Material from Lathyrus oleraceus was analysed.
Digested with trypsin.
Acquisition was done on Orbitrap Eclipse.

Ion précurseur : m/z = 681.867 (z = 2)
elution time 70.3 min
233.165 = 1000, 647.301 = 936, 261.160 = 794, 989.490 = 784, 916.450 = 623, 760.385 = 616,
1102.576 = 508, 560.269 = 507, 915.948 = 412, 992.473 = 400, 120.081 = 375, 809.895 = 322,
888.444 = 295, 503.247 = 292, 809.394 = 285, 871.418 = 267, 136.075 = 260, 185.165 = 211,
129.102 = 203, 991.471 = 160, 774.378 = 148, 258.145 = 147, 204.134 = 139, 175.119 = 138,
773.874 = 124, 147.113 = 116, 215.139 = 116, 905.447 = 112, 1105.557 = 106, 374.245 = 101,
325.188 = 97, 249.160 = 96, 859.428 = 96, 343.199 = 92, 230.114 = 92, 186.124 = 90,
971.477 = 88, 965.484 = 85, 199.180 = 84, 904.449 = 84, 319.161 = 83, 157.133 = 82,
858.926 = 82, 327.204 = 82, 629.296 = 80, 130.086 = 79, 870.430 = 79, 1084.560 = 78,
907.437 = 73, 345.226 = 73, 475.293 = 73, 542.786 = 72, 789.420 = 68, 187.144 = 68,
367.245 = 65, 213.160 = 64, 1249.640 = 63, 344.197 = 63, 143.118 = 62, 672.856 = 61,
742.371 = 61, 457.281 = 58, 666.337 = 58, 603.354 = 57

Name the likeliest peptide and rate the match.
  LFLTQLSGPSDGK: high

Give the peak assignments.
147.113  y1 +K
204.134  y2 +G
319.161  y3 +D
503.247  y5 +PS
560.269  y6 +G
647.301  y7 +S
760.385  y8 +L
888.444  y9 +Q
989.490  y10 +T
1102.576  y11 +L
1249.640  y12 +F
261.160  b2 +LF
374.245  b3 +L
475.293  b4 +T
603.354  b5 +Q
129.102  y1-18
130.086  y1-17
186.124  y2-18
629.296  y7-18
742.371  y8-18
870.430  y9-18
871.418  y9-17
971.477  y10-18
1084.560  y11-18
542.786  y11-18(2+)
457.281  b4-18
233.165  a2
672.856  p-18(2+)
187.144  internal LT-28
215.139  internal LT
230.114  internal TQ
258.145  internal LSG
325.188  internal LTQ-18
343.199  internal LTQ
120.081  Imm-F

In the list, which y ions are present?
y1, y2, y3, y5, y6, y7, y8, y9, y10, y11 and y12.

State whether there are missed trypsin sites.
No site was missed.